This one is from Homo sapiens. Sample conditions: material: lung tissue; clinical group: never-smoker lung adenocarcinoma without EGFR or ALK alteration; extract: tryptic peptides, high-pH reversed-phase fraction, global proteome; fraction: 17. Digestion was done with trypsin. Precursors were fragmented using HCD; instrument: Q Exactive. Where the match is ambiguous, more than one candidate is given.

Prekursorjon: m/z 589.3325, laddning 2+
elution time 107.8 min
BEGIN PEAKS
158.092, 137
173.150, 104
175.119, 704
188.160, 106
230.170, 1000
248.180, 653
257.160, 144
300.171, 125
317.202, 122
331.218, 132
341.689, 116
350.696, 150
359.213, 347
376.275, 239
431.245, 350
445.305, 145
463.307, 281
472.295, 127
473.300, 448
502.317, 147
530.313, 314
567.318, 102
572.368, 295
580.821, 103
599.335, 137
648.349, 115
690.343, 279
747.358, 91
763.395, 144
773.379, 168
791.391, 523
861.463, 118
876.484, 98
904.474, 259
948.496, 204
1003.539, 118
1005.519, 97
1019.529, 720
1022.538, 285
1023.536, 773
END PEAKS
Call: [+229.1629]-SNVC[+57.0215]TLVR (very high)
Calculated monoisotopic mass: 1176.6488 Da
Precursor error: +1.4 ppm
Bond coverage: 7 of 7
Taxon: Homo sapiens
Measured neutral mass: 1176.650 Da
Assigned peaks:
BEGIN PEAKS
158.092, 137 <y1-NH3+>
173.150, 104 <unknown>
175.119, 704 <y1+>
188.160, 106 <unknown>
230.170, 1000 <cleaved tag>
248.180, 653 <unknown>
257.160, 144 <y2-NH3+>
300.171, 125 <unknown>
317.202, 122 <b1+>
331.218, 132 <unknown>
341.689, 116 <unknown>
350.696, 150 <unknown>
359.213, 347 <unknown>
376.275, 239 <unknown>
431.245, 350 <b2+>
445.305, 145 <unknown>
463.307, 281 <unknown>
472.295, 127 <unknown>
473.300, 448 <unknown>
502.317, 147 <a3+>
530.313, 314 <b3+>
567.318, 102 <unknown>
572.368, 295 <unknown>
580.821, 103 <parent-NH3++>
599.335, 137 <unknown>
648.349, 115 <y5+>
690.343, 279 <b4+>
747.358, 91 <unknown>
763.395, 144 <a5+>
773.379, 168 <b5-H2O+>
791.391, 523 <b5+>
861.463, 118 <y7+>
876.484, 98 <a6+>
904.474, 259 <b6+>
948.496, 204 <unknown>
1003.539, 118 <b7+>
1005.519, 97 <unknown>
1019.529, 720 <unknown>
1022.538, 285 <unknown>
1023.536, 773 <unknown>
END PEAKS